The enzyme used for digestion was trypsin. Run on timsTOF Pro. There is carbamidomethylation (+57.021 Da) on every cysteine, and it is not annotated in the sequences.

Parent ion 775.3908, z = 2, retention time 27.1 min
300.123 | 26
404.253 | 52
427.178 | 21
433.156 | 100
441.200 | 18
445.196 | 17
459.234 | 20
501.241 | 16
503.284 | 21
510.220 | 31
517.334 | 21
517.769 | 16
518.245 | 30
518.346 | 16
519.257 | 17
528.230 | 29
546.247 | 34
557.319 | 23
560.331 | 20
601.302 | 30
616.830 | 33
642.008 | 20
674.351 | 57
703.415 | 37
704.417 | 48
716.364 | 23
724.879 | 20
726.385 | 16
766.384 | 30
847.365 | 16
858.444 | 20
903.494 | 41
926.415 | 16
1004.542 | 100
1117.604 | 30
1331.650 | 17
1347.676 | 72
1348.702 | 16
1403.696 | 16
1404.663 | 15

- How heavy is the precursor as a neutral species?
  Subtract 1.00728 from the m/z and multiply the result by 2: 1548.767 Da.

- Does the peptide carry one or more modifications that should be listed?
  None.

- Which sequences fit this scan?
  TTDDLTEAWLKEK
How sure: 99%

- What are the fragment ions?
  b3-H2O+	300.123
y3+	404.253
b4+	433.156
int(TDDL)	445.196
y4+	517.334
a5+	518.245
b5-H2O+	528.230
b5+	546.247
y10++	616.830
y11++	674.351
y5+	703.415
y12-NH3++	716.364
y12++	724.879
precursor-H2O++	766.384
b8+	847.365
y7+	903.494
y8+	1004.542
y9+	1117.604
y11+	1347.676
b12+	1403.696

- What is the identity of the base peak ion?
  mz=1004.542; ion=y8+; description=the last 8 residues (TEAWLKEK), charge 1+